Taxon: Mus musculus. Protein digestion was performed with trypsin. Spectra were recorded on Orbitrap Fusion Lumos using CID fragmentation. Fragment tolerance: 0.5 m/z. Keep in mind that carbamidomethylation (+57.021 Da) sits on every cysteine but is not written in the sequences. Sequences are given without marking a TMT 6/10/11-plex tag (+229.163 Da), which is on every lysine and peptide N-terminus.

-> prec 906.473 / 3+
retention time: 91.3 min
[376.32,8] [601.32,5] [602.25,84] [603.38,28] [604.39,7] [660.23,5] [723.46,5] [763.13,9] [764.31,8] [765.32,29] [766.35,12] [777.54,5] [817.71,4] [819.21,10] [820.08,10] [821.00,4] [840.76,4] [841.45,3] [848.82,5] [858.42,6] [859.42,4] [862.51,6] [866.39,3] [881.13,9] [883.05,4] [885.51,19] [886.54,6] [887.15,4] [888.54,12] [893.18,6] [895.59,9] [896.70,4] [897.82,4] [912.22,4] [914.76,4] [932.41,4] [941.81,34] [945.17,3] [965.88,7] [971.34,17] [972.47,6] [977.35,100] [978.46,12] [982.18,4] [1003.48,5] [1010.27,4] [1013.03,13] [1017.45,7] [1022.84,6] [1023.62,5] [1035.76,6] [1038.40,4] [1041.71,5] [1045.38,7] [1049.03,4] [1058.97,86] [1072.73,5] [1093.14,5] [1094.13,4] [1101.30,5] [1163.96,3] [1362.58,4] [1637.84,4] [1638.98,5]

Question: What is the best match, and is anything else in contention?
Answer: LVTESVITCEYLDEAYPEK [99%]

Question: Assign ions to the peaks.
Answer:
977.35: b15^2
1058.97: b16^2
602.25: y3
941.81: b14^2
765.32: y4
603.38: y3 M+1
766.35: y4 M+1
819.21: b12^2 or y5-NH3
763.13: b11^2
376.32: y1
858.42: b6
1072.73: b8
1638.98: b12 M+1
859.42: b6 M+1
1637.84: b12
932.41: b14-H2O^2

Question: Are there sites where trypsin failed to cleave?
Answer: No missed cleavages.

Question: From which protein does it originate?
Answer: Glutathione S-transferase omega-1 (Gsto1, O09131), residues 82 to 100.